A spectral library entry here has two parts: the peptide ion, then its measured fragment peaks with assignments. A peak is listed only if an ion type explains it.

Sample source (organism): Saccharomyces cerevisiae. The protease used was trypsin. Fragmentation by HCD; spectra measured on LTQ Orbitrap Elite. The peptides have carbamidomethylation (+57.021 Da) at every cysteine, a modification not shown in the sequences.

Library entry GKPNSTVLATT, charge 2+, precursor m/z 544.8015
```
(868.489; 100) = b9
(221.113; 65) = y2
(797.454; 44) = b8
(535.801; 41) = precursor-H2O++
(186.123; 30) = b2
(684.370; 28) = b7
(969.533; 24) = b10
(885.462; 21) = y9-H2O
(203.104; 18) = y2-H2O
(120.066; 16) = y1
(499.254; 15) = internal-PNSTV
(485.277; 13) = b10++
(399.231; 12) = b8++
(434.745; 11) = b9++
(274.142; 10) = y3-H2O
(476.273; 9) = b10-H2O++
(173.093; 8) = internal-AT
(666.355; 8) = b7-H2O
(769.459; 7) = a8
(145.098; 5) = internal-AT-CO
```
Probability correct: 0.99

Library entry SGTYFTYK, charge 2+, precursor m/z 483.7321
```
(721.356; 100) = y5
(558.294; 78) = y4
(474.728; 74) = precursor-H2O++
(822.402; 56) = y6
(431.211; 56) = y7-H2O++
(879.425; 52) = y7
(411.224; 31) = y3
(237.123; 27) = internal-TY-CO
(246.108; 26) = b3
(145.061; 23) = b2
(402.699; 21) = y6-H2O++
(147.113; 17) = y1
(310.175; 16) = y2
(265.118; 12) = internal-TY
(136.076; 12) = immonium Y
(129.102; 11) = y1-H2O
(861.421; 10) = y7-H2O
(120.080; 10) = immonium F
(247.108; 9) = internal-TY-H2O
(411.707; 9) = y6++
(391.165; 9) = b4-H2O
(361.182; 7) = y5++
(218.113; 6) = a3
(228.097; 6) = b3-H2O
(703.354; 5) = y5-H2O
(412.185; 5) = internal-TYF
```
Probability correct: 0.99

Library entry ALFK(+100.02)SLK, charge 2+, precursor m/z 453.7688
```
(722.409; 100) = y5
(157.134; 43) = a2
(575.340; 20) = y4
(185.129; 18) = b2
(361.708; 10) = y5++
(835.492; 10) = y6
(347.227; 10) = y3
(418.248; 9) = y6++
(120.081; 7) = immonium F
(147.113; 4) = y1
(463.220; 3) = internal-FK(+100.02)S
(260.197; 2) = y2
(704.393; 2) = y5-H2O
(376.189; 1) = internal-FK(+100.02)
(129.103; 1) = y1-H2O
(647.340; 1) = b5
```
Probability correct: 0.90

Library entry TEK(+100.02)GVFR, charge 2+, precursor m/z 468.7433
```
(478.277; 100) = y4
(706.389; 99) = y5
(203.103; 48) = a2
(231.097; 38) = b2
(353.697; 32) = y5++
(322.189; 23) = y2
(459.212; 14) = b3
(459.743; 14) = precursor-H2O++
(835.436; 13) = y6
```
Probability correct: 0.90

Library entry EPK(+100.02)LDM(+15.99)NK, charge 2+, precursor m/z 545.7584
```
(437.205; 100) = b3-H2O
(523.218; 93) = y4
(636.305; 80) = y5
(432.709; 50) = y6++
(536.753; 28) = precursor-H2O++
(209.091; 27) = b2-H2O
(129.102; 25) = y1-H2O
(550.293; 20) = b4-H2O
(459.221; 15) = y4-CH4SO
(408.194; 14) = y3
(572.307; 13) = y5-CH4SO
```
Probability correct: 0.90

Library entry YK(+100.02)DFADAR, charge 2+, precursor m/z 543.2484
```
(694.316; 100) = y6
(136.076; 32) = immonium Y
(246.156; 31) = y2
(922.429; 24) = y7
(392.180; 17) = b2
(579.290; 14) = y5
(507.212; 9) = b3
(432.225; 8) = y4
(840.352; 7) = b6
(461.719; 4) = y7++
(361.181; 3) = y3
```
Probability correct: 0.90